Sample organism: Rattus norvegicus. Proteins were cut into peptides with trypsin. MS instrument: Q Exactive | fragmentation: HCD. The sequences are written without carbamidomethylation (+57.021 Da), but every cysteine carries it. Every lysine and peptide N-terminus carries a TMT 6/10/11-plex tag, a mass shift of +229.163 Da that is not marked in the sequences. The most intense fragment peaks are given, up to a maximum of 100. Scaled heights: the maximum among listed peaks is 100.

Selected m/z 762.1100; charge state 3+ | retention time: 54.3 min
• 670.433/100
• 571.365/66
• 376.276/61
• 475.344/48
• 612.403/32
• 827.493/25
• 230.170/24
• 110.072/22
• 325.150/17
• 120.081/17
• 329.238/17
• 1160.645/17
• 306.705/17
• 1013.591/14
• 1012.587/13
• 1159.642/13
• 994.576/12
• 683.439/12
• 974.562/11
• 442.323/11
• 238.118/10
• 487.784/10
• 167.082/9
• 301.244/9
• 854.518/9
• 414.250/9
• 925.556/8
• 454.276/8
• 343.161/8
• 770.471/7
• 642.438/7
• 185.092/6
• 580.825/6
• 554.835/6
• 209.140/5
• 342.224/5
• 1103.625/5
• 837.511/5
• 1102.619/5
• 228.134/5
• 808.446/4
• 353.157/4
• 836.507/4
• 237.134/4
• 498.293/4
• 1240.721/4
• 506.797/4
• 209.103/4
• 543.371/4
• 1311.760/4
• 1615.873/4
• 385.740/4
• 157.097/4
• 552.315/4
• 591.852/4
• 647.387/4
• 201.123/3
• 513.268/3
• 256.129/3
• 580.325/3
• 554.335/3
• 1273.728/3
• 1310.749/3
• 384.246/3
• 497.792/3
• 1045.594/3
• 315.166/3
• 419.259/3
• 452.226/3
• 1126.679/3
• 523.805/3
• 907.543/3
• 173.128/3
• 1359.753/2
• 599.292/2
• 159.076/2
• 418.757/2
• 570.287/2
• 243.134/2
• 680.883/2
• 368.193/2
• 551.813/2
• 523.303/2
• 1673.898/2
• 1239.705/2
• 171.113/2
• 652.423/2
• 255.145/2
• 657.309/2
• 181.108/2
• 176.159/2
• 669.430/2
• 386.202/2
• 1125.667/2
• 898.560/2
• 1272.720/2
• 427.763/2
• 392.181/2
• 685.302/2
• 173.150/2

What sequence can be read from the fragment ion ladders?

At charge 3+, a precursor m/z of 762.1100 gives a neutral mass of 2283.308 Da.

y series, C-terminal end first, starting from the mass of water plus a proton (19.018):
y1 376.276: +357.258 = K(+229.16)
y2 475.344: +99.068 = V
y3 612.403: +137.059 = H
y4 683.439: +71.036 = A
y5 770.471: +87.032 = S
y6 827.493: +57.022 = G
y7 974.562: +147.069 = F
y8 1045.594: +71.032 = A
y9 1102.619: +57.025 = G
y10 1159.642: +57.023 = G
y11 1272.720: +113.078 = L/I
y12 1359.753: +87.033 = S
From the end of the y ladder to the whole peptide (MH+): 924.56 = a gap, left open

From the N-terminus, the b series, with one proton (1.007) as its origin:
b1 329.238: +328.231 = V with the terminal +229.16
b2 442.323: +113.085 = L/I
b3 571.365: +129.042 = E
b4 670.433: +99.068 = V
b6 854.518: +184.085 = a gap that may be P + S (this step gives no order)
b7 925.556: +71.038 = A
b8 1012.587: +87.031 = S
b9 1125.667: +113.080 = L/I
b? 1239.705: +114.038 = tentatively N, or G + G
b? 1310.749: +71.044 = A

Combined: VLEV<184.085>ASLGGAFGSAHVK. These steps give only the mass of each gap. L stands for leucine or isoleucine, which have the same mass.

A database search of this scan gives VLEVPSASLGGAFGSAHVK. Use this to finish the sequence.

The gap of 184.085 is PS, calculated 184.085.
The peptide's calculated mass is 2283.299 Da.

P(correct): 0.99
Fragment ions: 110.072: imm H, 120.081: imm F, 157.097: int(PS-CO), 159.076: int(SA), 167.082: int(PS-H2O), 171.113: int(LG), 173.128: int(SL-CO), 181.108: int(AH-CO), 185.092: int(PS), 201.123: int(SL), 209.103: int(AH), 209.140: int(HV-CO), 228.134: int(LGG), 230.170: cleaved tag, 237.134: int(HV), 238.118: int(PSA-H2O), 243.134: int(LE), 256.129: int(PSA), 301.244: a1, 306.705: y3++, 315.166: int(SLGG), 329.238: b1, 342.224: y4++, 343.161: int(PSAS), 353.157: int(GSAH), 376.276: y1, 385.740: y5++, 414.250: y6++, 442.323: b2, 475.344: y2, 487.784: y7++, 513.268: int(PSASLG), 523.303: y8++, 523.805: y8++ iso1, 543.371: a3, 551.813: y9++, 571.365: b3, 580.325: y10++, 612.403: y3, 642.438: a4, 652.423: b4-H2O, 670.433: b4, 683.439: y4, 770.471: y5, 827.493: y6, 836.507: b6-H2O, 854.518: b6, 907.543: b7-H2O, 925.556: b7, 974.562: y7, 994.576: b8-H2O, 1012.587: b8, 1013.591: b8 iso1, 1045.594: y8, 1102.619: y9, 1103.625: y9 iso1, 1125.667: b9, 1159.642: y10, 1160.645: y10 iso1, 1239.705: b11, 1272.720: y11, 1310.749: b12, 1311.760: b12 iso1, 1359.753: y12